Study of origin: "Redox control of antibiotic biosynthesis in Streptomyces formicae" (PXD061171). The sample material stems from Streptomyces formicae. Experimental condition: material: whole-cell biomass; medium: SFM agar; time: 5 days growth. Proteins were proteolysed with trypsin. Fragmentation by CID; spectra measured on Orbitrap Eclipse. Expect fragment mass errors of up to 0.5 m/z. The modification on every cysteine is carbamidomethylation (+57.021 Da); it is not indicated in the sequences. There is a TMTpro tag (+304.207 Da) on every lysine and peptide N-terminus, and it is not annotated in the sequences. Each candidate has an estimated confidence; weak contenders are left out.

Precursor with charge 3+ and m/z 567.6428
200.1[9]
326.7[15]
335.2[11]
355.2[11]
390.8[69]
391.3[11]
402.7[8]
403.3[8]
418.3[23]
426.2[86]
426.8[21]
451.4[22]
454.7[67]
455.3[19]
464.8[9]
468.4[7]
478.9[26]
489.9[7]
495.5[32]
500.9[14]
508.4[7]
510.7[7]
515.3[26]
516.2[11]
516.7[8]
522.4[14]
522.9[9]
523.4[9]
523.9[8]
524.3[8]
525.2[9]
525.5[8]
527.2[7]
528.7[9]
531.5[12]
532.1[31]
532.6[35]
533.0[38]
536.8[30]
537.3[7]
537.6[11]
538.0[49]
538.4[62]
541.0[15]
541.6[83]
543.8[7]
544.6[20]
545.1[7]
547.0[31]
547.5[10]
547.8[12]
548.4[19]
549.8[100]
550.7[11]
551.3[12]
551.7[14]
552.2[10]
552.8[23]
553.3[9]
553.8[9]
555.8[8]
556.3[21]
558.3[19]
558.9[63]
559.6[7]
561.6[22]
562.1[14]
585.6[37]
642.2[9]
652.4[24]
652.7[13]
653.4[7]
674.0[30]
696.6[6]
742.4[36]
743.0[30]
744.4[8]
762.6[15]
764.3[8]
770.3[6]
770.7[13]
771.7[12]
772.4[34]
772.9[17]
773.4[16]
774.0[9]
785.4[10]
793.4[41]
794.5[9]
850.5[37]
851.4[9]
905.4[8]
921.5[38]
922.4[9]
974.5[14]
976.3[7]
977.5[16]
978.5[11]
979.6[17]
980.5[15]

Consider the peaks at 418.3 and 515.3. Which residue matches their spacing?
A residue mass of 97.1, that of proline (P), matches the observed gap of 97.0.

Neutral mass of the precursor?
1699.907 Da; that is (m/z − 1.00728) times 3.

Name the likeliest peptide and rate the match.
IPHQAGPGAGGVHQA (99%)

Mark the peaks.
326.7 b3^2; 355.2 y3; 390.8 b4^2; 418.3 b1; 426.2 y10^2 or b5^2; 454.7 b6^2; 495.5 b13^3; 515.3 b2; 516.2 b2 M+1; 525.2 y12^2; 532.1 b8^2; 538.0 b14^3; 551.3 y6-NH3; 642.2 y14^2; 652.4 b3; 674.0 b12^2; 742.4 b13^2; 793.4 y9; 794.5 y9 M+1; 850.5 y10; 851.4 y10 M+1; 921.5 y11; 922.4 y11 M+1

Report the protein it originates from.
Xanthine dehydrogenase iron-sulfur subunit (KY5_3099c, A0A291Q9E3), residues 603 to 617.

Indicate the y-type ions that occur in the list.
y3, y9, y10, y11, y12 and y14.